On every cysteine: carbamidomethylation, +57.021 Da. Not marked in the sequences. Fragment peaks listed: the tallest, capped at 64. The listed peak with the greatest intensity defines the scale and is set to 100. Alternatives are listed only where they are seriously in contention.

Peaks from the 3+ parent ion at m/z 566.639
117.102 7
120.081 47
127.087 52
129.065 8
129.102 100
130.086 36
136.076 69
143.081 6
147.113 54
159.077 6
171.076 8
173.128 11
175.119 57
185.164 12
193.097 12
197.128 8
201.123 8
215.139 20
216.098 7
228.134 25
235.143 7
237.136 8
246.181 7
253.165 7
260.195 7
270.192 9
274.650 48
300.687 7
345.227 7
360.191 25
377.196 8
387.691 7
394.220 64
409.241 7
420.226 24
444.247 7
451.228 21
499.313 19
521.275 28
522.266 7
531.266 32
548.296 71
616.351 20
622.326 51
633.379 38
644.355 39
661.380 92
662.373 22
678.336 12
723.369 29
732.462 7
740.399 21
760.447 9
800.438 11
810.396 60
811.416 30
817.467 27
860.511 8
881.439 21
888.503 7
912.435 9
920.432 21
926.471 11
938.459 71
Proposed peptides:
  RGYK[Carbamyl]LVGASTTTCLK (55%)
  [Carbamyl]-RGYKLVGASTTTCLK (35%)
Source protein: Sushi, von Willebrand factor type A, EGF and pentraxin domain-containing protein 1 (DPMN_082738, A0A9D3Y9T2)
Explained peaks (first sequence): 147.113 is y1, 260.195 is y2, 420.226 is y3, 521.275 is y4, 622.326 is y5, 723.369 is y6, 810.396 is y7, 881.439 is y8, 938.459 is y9, 377.196 is b3, 548.296 is b4, 274.650 is b4++, 661.380 is b5, 760.447 is b6, 817.467 is b7, 409.241 is b7++, 888.503 is b8, 129.102 is y1-H2O, 130.086 is y1-NH3, 531.266 is b4-NH3, 644.355 is b5-NH3, 800.438 is b7-NH3, 633.379 is a5, 860.511 is a8, 129.065 is internal GA, 159.077 is internal AS, 216.098 is internal GAS, 228.134 is internal VGA, 136.076 is imm. Y

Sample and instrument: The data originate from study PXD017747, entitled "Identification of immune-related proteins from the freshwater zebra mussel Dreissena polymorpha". The origin of the sample is Dreissena polymorpha. The peptides come from proteins digested with trypsin. Acquired on Q Exactive HF.